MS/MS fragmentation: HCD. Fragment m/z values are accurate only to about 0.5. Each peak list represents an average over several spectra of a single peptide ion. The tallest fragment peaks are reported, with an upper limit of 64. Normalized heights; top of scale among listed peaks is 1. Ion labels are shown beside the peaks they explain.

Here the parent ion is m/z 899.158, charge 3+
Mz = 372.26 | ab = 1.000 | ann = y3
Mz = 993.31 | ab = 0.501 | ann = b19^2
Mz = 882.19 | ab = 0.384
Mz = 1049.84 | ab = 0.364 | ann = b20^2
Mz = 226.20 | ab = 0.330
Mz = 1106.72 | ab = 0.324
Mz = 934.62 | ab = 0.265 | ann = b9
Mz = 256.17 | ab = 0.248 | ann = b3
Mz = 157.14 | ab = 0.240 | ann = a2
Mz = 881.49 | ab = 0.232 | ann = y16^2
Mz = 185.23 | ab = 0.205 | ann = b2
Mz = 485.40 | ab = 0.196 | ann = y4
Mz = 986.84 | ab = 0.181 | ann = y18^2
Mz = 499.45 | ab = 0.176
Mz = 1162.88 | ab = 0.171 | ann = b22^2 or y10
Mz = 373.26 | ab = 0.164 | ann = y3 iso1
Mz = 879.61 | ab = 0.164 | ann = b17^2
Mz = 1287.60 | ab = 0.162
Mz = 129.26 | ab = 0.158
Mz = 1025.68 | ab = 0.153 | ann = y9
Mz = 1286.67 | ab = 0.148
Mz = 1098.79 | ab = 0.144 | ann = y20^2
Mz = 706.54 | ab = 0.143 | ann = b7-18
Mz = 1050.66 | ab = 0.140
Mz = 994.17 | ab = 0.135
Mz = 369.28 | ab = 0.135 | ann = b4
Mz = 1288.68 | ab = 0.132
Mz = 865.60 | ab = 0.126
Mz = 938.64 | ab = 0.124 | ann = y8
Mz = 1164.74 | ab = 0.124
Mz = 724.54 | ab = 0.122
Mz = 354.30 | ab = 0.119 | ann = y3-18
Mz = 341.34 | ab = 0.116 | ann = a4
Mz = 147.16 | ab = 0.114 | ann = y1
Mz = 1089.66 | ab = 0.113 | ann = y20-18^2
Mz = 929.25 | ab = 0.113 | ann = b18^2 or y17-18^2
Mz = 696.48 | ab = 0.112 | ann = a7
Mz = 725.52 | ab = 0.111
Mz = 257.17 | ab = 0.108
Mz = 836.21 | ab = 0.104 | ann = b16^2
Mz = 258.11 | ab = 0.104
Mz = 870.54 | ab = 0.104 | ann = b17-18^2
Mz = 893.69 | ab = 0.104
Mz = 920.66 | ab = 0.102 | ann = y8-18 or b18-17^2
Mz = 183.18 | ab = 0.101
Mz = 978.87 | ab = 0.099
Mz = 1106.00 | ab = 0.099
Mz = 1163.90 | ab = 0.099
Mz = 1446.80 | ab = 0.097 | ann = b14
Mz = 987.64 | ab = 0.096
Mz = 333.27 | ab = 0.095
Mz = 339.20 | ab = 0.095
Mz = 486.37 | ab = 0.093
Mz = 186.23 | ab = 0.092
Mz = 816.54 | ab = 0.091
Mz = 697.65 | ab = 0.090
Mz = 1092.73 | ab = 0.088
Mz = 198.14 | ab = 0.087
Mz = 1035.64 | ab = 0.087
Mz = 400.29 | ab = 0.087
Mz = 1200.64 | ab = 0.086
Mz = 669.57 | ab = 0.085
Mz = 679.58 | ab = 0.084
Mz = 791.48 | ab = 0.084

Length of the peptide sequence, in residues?
Its length is 25 residues.

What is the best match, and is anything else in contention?
AIAIMSHPIPNTAESHSVQIILPQK (prob. 0.99)

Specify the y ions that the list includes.
y1, y3, y4, y8, y9, y16, y18 and y20.

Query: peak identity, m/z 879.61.
At m/z 879.61: b17^2, corresponding to the first 17 residues (AIAIMSHPIPNTAESHS), charge 2+.

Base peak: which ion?
m/z 372.26 represents y3, namely the last 3 residues (PQK), charge 1+.

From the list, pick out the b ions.
b2, b3, b4, b9, b14, b16, b17, b19 and b20.